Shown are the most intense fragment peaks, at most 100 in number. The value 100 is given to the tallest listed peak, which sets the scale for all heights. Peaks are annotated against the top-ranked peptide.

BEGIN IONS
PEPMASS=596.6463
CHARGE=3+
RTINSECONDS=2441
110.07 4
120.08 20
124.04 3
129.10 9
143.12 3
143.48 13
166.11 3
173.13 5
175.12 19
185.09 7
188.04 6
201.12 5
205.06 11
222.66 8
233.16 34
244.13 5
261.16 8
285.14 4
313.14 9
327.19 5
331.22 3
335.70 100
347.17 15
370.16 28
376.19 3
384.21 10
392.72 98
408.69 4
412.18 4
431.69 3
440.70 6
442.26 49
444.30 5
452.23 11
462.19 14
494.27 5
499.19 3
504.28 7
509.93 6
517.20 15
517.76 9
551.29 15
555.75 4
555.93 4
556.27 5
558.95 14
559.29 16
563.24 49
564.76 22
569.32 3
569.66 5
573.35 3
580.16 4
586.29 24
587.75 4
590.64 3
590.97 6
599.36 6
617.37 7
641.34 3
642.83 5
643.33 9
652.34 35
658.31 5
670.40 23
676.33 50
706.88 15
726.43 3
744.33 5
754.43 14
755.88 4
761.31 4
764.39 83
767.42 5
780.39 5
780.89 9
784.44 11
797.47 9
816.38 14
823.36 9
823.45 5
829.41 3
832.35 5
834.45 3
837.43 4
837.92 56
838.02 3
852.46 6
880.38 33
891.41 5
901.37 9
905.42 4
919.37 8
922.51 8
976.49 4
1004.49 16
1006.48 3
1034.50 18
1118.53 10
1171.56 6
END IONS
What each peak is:
ion	m/z
y1	175.12
y2	331.22
y2++	166.11
y3	444.30
y3++	222.66
y4	573.35
y5	670.40
y5++	335.70
y6	784.44
y6++	392.72
y7++	442.26
y8	1034.50
y8++	517.76
y9	1171.56
y9++	586.29
y10++	642.83
y11++	706.88
y12++	764.39
y12+++	509.93
y13++	837.92
y13+++	558.95
b2	261.16
b3	376.19
b4	504.28
b5	617.37
b6	754.43
b7	905.42
b8	1004.49
b9	1118.53
y5-NH3++	327.19
y6-NH3	767.42
y6-NH3++	384.21
y12-NH3++	755.88
y13-NH3++	829.41
b4-NH3++	244.13
b5-H2O	599.36
a2	233.16
a6	726.43
a8	976.49
p-H2O+++	590.64
p-NH3+++	590.97
int DKIH	494.27
immonium H	110.07
immonium F	120.08
y13+++ iso1	559.29
Ranked matches:
  LFDKIHC[+47.9847]VNPEIRR - 0.90
PTMs: trioxidation on C7
Chemical formula: C77H126N24O23S
Precursor error: +1.2 ppm
Intensity explained: 58%
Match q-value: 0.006
Source protein: Chromosome condensation protein dpy-27 (dpy-27, P48996)
Species: Caenorhabditis elegans

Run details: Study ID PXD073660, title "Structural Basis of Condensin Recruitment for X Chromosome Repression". organism=Caenorhabditis elegans. Proteins were proteolysed with trypsin. Instrument of acquisition: Orbitrap Ascend.